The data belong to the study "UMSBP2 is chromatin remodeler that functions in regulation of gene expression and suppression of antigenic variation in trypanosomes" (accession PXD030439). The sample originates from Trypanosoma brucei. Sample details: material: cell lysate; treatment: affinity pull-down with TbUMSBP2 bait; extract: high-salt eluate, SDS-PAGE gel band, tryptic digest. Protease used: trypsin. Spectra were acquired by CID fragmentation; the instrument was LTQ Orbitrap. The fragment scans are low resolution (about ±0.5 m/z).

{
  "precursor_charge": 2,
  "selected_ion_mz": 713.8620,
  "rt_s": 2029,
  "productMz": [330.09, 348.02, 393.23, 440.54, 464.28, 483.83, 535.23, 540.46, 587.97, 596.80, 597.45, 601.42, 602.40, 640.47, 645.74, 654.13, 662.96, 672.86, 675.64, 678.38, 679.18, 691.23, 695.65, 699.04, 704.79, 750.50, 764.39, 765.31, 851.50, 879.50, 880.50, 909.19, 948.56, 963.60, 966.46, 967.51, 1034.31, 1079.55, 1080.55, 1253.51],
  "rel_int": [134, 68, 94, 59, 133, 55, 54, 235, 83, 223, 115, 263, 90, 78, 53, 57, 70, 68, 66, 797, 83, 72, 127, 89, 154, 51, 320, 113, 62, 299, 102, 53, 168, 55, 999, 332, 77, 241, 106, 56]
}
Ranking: {"FSIISDYHAFAR": 0.99}
Theoretical neutral mass: 1425.7041 Da | Bond coverage: 9 of 11 | Observed mass: 1425.709 Da
Fragment ions: 330.09: b3-H2O+ | 393.23: y3+ | 464.28: y4+ | 483.83: y8++ | 540.46: y9++ | 587.97: y10-H2O++ | 596.80: y10++ | 601.42: y5+ | 602.40: y5+ isotope | 640.47: y11++ | 704.79: parent-H2O++ | 764.39: y6+ | 765.31: y6+ isotope | 879.50: y7+ | 880.50: y7+ isotope | 963.60: b8+ | 966.46: y8+ | 967.51: y8+ isotope | 1079.55: y9+ | 1080.55: y9+ isotope